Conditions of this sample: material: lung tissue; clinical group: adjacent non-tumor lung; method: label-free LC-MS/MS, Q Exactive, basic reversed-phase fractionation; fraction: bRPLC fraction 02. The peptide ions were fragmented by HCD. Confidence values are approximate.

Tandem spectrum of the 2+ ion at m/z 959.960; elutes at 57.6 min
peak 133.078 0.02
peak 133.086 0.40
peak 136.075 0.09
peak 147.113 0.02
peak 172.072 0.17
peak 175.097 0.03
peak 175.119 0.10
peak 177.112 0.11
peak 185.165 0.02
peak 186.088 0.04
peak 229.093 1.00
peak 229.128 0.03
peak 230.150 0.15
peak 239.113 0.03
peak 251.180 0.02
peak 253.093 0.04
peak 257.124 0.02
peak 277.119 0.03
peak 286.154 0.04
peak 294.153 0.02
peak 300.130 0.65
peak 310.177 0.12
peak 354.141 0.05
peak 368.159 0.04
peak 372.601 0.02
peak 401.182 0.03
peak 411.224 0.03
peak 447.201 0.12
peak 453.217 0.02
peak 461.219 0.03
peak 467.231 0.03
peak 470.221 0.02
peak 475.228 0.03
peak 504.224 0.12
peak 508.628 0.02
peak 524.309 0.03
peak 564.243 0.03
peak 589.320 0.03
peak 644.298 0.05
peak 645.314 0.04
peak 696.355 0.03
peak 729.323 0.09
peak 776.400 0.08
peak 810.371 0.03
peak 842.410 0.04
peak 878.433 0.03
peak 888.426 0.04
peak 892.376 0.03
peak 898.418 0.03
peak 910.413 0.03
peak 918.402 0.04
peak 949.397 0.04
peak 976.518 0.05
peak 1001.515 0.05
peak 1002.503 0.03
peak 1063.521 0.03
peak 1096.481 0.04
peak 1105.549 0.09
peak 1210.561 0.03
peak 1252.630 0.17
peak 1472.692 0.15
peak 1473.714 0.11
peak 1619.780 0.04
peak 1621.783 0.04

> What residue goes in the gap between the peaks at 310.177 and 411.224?
The gap is 101.047, which matches threonine (T), residue mass 101.048.

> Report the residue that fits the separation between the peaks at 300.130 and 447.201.
The match is phenylalanine (F): gap 147.071, residue mass 147.068.

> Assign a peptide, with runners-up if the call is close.
- (carb)-GAGAFGYFEVTHDITKY	90%

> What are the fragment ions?
b3 (229.093); b4 (300.130); y10 (1252.630); b2 (172.072); TK internal (230.150); y12 (1472.692); b6 (504.224); y2 (310.177); b5 (447.201); y9 (1105.549); Imm-Y (136.075); y6 (776.400); y8 (976.518); THD internal (354.141); y13 (1619.780); HD internal (253.093); FGY internal (368.159); y3 (411.224); TH internal (239.113); y4 (524.309); FE internal (277.119)

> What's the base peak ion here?
m/z 229.093: b3, the first 3 residues (GAG), charge 1+.

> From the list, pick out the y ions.
y2, y3, y4, y6, y8, y9, y10, y12 and y13.

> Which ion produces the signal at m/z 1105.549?
At m/z 1105.549: y9, corresponding to the last 9 residues (EVTHDITKY), charge 1+.